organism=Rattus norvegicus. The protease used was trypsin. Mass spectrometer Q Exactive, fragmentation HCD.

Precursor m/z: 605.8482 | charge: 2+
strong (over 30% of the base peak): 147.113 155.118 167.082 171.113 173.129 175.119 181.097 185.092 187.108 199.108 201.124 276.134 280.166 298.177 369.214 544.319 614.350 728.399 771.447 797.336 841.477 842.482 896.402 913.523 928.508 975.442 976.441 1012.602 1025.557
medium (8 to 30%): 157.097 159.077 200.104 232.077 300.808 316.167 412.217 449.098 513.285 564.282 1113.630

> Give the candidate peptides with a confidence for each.
PTVAAGAVGLAQR
Reliability: 99%
Competing matches: none close

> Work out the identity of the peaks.
771.447 -> y8, 913.523 -> y10, 842.482 -> y9, 181.097 -> b2-H2O, 199.108 -> b2, 175.119 -> y1, 280.166 -> b3-H2O, 173.129 -> int. TV-CO, 171.113 -> a2, 298.177 -> b3, 369.214 -> b4, 544.319 -> y5, 201.124 -> int. TV, 157.097 -> int. VG, 1113.630 -> y12, 200.104 -> int. AQ

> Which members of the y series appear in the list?
y1, y5, y8, y9, y10 and y12.

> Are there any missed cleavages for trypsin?
No.

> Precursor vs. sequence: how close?
Calculation gives m/z 605.8488, hence an error of -0.9 ppm.

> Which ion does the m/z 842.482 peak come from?
At m/z 842.482 the ion is y9, which denotes the last 9 residues (AGAVGLAQR), charge 1+.